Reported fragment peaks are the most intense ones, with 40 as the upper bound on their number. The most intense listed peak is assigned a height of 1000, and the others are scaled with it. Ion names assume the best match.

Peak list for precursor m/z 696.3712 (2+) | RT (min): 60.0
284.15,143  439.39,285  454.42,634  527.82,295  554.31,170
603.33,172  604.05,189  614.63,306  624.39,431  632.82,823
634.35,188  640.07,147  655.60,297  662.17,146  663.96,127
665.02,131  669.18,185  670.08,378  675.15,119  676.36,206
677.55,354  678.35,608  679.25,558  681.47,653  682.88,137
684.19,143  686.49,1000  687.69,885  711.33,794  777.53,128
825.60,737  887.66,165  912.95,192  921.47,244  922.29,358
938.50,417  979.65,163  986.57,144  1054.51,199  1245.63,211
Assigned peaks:
- y4+, 454.42
- y5+ +C[Carbamidomethyl], 614.63
- y6+ +P, 711.33
- y7+ +N, 825.60
- y9+ +TQ, 1054.51
- y9++, 527.82
- y11++ +PI, 632.82
- b4+, 439.39
- b6+ +QN, 681.47
- b8+ +PC[Carbamidomethyl], 938.50
- b11+ +PPL, 1245.63
- b8-NH3+, 921.47
Top hit: [Formyl]-VPITQNPC[Carbamidomethyl]PPLK
Reliability: 0.90
Next best: n/a
Modified residues: formylation on the N-terminus and carbamidomethylation on C8; Formula: C62H102N16O18S; Theoretical neutral mass: 1390.7279 Da; Explained intensity: 42%; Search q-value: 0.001; Observed mass: 1390.728 Da; Order taken from the database: P2-I3, P9-L11

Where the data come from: The study covers Mus musculus and Rattus norvegicus. The study characterises the subunit composition and interactomes of native TRPC channel complexes in rodent brain by affinity purification of solubilised plasma membrane fractions with TRPC isoform-specific antibodies, followed by LC-MS/MS. Purifications from rat and mouse brain use different detergents, and purifications from TRPC knockout mouse brains serve as specificity controls. Sample details: material: brain plasma membrane-enriched fraction; genotype: wild type; extract: solubilised in ComplexioLyte CL-91. Protease for the digest: trypsin. Fragment tolerance: 0.5 m/z.